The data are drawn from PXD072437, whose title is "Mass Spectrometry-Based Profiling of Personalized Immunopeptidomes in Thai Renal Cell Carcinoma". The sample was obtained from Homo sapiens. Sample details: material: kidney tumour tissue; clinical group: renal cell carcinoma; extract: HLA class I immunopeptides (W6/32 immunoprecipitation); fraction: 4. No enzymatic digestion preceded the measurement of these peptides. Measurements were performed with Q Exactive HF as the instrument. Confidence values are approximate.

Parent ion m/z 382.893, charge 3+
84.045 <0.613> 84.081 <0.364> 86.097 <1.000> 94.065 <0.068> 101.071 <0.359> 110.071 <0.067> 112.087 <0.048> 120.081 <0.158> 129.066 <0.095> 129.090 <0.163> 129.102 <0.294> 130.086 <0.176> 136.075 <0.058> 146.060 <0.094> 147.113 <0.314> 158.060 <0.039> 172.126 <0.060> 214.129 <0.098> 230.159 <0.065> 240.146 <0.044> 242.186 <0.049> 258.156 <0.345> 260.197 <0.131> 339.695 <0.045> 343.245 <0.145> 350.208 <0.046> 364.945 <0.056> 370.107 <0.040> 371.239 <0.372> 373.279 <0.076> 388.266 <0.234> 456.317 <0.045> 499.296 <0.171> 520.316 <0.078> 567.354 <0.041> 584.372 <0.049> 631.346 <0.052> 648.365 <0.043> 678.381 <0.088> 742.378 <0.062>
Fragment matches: 84.045 is Q-NH3 immonium, 84.081 is K-NH3 immonium, 86.097 is L/I immonium, 101.071 is Q immonium, 112.087 is R-NH3 immonium, 129.102 is y1-H2O, 130.086 is y1-NH3, 147.113 is y1, 230.159 is a2, 240.146 is b2-H2O, 242.186 is y2-H2O, 258.156 is b2, 260.197 is y2, 343.245 is a3, 371.239 is b3, 373.279 is y3, 456.317 is y4-CH4SO, 499.296 is b4, 520.316 is y4, 584.372 is y5-CH4SO, 631.346 is y5-NH3, 648.365 is y5
Putative peptide: RTLQQM[Oxidation]LLK (prob. 0.99)
Mods: oxidation on M6
Elemental formula: C49H91N15O14S
Share of listed intensity explained: 76%
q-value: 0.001
Source protein: Inositol 1,4,5-trisphosphate-gated calcium channel ITPR3 (ITPR3, Q14573)
Position in protein: 1667-1675
Protein's organism: Homo sapiens
Observed mass: 1145.657 Da
Residues whose order the peaks leave open: R1-T2